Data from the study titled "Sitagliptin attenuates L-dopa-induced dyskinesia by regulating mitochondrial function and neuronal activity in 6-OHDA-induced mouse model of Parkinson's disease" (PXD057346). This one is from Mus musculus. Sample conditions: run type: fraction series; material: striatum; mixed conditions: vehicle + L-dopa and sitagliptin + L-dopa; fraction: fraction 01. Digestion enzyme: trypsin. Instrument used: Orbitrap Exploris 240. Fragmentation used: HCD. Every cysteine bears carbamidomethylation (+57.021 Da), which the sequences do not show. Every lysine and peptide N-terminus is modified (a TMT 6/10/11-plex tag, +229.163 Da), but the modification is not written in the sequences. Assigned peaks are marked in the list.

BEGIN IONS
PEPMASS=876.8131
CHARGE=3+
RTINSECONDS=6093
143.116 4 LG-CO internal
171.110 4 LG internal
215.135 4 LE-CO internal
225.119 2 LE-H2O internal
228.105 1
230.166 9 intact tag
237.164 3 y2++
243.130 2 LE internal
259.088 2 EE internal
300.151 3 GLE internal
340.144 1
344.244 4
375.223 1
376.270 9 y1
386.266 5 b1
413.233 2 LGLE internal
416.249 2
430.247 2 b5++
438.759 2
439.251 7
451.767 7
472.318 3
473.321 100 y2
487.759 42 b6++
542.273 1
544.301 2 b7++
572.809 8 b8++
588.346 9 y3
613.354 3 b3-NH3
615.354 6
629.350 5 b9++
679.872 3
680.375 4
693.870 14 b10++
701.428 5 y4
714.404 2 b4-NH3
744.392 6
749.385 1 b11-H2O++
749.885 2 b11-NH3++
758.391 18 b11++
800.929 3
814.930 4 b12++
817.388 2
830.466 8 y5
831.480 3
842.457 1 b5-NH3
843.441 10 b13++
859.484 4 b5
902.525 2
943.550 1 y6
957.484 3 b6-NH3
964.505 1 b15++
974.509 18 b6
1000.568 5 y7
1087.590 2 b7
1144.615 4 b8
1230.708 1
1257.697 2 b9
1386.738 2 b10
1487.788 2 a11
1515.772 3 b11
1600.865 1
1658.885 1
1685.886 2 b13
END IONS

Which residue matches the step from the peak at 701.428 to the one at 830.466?
The spacing comes out at 129.038. That corresponds to glutamate (E), residue mass 129.043.

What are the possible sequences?
1. RPFTQN[Deamidated]LGLEELGIELDPK (prob. 99%)

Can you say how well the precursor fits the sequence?
Theory gives m/z 876.8265; the error is then -15.3 ppm.